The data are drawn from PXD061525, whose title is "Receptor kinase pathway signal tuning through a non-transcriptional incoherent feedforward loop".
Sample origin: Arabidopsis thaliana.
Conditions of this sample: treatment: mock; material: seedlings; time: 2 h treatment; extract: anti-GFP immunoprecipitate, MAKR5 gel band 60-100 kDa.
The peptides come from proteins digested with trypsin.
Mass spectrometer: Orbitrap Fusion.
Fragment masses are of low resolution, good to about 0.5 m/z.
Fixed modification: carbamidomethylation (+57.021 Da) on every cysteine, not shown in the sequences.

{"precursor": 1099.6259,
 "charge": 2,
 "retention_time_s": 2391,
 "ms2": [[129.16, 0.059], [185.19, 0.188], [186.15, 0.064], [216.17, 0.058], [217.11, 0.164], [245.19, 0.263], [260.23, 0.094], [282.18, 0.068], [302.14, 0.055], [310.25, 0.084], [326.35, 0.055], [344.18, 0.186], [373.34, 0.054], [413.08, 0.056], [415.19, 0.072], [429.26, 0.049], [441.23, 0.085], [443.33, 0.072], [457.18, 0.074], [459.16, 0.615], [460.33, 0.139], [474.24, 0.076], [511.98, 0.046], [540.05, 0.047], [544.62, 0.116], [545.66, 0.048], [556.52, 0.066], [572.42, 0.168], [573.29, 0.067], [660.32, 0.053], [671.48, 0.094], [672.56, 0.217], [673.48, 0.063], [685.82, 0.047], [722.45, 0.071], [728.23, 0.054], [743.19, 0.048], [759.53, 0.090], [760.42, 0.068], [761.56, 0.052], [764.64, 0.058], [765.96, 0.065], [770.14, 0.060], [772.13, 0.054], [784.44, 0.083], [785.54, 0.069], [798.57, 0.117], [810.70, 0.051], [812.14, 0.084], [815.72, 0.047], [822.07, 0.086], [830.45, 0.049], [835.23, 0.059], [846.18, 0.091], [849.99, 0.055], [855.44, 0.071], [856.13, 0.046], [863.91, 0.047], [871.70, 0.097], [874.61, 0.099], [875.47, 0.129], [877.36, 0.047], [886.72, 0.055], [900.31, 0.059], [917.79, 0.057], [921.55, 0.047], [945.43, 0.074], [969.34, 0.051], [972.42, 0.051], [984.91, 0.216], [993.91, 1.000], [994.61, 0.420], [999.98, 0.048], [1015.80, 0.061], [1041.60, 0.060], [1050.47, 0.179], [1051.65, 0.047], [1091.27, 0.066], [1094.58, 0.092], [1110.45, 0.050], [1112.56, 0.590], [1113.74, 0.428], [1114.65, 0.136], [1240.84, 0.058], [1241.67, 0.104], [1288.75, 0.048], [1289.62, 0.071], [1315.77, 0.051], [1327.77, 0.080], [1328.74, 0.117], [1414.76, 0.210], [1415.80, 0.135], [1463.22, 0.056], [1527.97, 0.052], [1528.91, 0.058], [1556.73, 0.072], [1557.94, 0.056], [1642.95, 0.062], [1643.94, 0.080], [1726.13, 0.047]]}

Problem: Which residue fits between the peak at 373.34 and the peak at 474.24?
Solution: Peak-to-peak difference 100.90; matches threonine (T), residue mass 101.05.

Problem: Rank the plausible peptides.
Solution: VLPFVDISSKPQQSPTTLLK - confident

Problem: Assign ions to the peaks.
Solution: 129.16 -> y1-H2O+; 185.19 -> a2+; 260.23 -> y2+; 282.18 -> a3+; 310.25 -> b3+; 373.34 -> y3+; 429.26 -> a4+; 474.24 -> y4+; 556.52 -> b5+; 671.48 -> b6+; 672.56 -> y6+; 673.48 -> y6+ M+1; 759.53 -> y7+; 784.44 -> b7+; 822.07 -> y15++; 871.70 -> b8+ or y16++; 993.91 -> y18++; 1015.80 -> y9+; 1050.47 -> y19++; 1094.58 -> y10-H2O+; 1112.56 -> y10+; 1113.74 -> y10+ M+1; 1240.84 -> y11+; 1327.77 -> y12+; 1414.76 -> y13+; 1415.80 -> y13+ M+1; 1527.97 -> y14+; 1528.91 -> y14+ M+1; 1642.95 -> y15+

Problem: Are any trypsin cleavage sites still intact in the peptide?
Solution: Count: 0.

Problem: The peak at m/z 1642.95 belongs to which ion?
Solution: Identity of m/z 1642.95: y15+ - the last 15 residues (DISSKPQQSPTTLLK), charge 1+.

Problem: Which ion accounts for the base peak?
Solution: Identity of m/z 993.91: y18++ - the last 18 residues (PFVDISSKPQQSPTTLLK), charge 2+.

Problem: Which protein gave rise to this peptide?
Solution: Membrane-associated kinase regulator 5 (MAKR5, Q9FLX4), residues 86 to 105 (not unique: other genes encoding it, 2).